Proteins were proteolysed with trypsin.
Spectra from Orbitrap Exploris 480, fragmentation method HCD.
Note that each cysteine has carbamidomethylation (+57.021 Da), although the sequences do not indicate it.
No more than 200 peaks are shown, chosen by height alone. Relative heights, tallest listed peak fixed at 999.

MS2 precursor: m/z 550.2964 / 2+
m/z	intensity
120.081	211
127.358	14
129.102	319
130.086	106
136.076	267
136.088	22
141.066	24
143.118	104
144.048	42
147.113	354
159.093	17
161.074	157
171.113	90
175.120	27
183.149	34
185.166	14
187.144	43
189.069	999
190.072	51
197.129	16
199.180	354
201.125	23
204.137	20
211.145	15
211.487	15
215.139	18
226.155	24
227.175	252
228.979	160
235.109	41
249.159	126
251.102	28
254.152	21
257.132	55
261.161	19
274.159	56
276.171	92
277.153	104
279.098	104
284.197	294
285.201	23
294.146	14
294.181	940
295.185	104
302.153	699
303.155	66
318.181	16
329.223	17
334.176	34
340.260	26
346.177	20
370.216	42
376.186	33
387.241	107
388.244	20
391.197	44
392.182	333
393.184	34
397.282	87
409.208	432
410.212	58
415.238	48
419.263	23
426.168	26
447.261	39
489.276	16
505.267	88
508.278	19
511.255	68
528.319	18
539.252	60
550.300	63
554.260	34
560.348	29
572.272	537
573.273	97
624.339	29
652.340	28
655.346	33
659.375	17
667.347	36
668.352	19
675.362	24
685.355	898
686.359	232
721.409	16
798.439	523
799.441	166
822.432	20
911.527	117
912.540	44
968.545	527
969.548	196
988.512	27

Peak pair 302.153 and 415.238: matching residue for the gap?
The step is 113.085; leucine or isoleucine (L/I) has residue mass 113.084 and matches it.

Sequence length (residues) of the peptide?
9 residues in total.

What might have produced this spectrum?
MGLILYDFK, 99%

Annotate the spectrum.
Imm-F 120.081 | y1-18 129.102 | y1-17 130.086 | Imm-Y 136.076 | int(GL-28) 143.118 | y1 147.113 | a2 161.074 | int(GL) 171.113 | b2 189.069 | b2 M+1 190.072 | int(LI-28) 199.180 | int(LI) 227.175 | int(YD-28) 251.102 | a3 274.159 | y2-18 276.171 | y2-17 277.153 | int(YD) 279.098 | int(GLI) 284.197 | int(GLI) M+1 285.201 | y2 294.181 | y2 M+1 295.185 | b3 302.153 | b3 M+1 303.155 | y5-18^2+ 334.176 | int(LIL) 340.260 | a4 387.241 | a4 M+1 388.244 | y3-18 391.197 | y3-17 392.182 | y3-17 M+1 393.184 | int(GLIL) 397.282 | y3 409.208 | y3 M+1 410.212 | b4 415.238 | int(YDF) 426.168 | y7-18^2+ 447.261 | int(ILYD) 505.267 | b5 528.319 | int(LYDF) 539.252 | parent^2+ 550.300 | y4-18 554.260 | y4 572.272 | y4 M+1 573.273 | y5-18 667.347 | y5-18 M+1 668.352 | y5 685.355 | y5 M+1 686.359 | y6 798.439 | y6 M+1 799.441 | y7 911.527 | y8 968.545 | y8 M+1 969.548

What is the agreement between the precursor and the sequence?
The expected m/z is 550.2965, making the error -0.1 ppm.